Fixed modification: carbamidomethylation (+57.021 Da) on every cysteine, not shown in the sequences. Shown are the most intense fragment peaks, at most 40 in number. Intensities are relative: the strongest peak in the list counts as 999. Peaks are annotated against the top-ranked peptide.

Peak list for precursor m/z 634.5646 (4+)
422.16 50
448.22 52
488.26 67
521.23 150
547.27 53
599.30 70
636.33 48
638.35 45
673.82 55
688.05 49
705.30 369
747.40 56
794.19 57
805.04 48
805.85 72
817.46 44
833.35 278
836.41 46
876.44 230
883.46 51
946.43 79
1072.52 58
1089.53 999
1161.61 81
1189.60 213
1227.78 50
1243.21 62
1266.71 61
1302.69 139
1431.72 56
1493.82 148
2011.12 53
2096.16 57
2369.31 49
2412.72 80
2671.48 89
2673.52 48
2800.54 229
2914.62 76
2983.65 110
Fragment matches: 448.22: y4+, 705.30: y6+ +CP, 833.35: y7+ +Q, 946.43: y8+ +L, 673.82: y12++, 422.16: b3+ +M(+15.99)HH, 521.23: b4+ +V, 747.40: b6+ +LL, 876.44: b7+ +E, 488.26: b8++ +V, 1189.60: b10+ +DV, 1302.69: b11+ +L, 1431.72: b12+ +E, 1072.52: b9-H2O+, 1161.61: a10+
Sequences that fit:
- M(+15.99)HHVLLEVDVLEGTLQCPESGR | 0.98
Formula: C107H175N31O36S2; Mass error: +1.4 ppm; Protein match: Multifunctional methyltransferase subunit TRM112-like protein (Trmt112, Q9DCG9); Protein positions: 84-105

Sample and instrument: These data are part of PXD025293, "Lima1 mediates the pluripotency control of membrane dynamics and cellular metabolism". In terms of species, the sample is from Mus musculus. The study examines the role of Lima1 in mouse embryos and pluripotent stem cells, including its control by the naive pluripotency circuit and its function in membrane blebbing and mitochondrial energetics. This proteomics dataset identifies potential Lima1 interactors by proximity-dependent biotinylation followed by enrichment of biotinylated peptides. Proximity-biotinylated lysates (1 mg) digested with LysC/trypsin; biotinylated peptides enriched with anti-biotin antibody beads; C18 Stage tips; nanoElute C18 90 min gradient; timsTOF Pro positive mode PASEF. Recorded for this sample: treatment: proximity-dependent biotinylation of Lima1 interactors; extract: anti-biotin antibody enrichment of biotinylated peptides. Digested with trypsin. Instrument of acquisition: timsTOF Pro. The peak lists were processed by MaxQuant, which moves fragments of known charge to their 1+ m/z.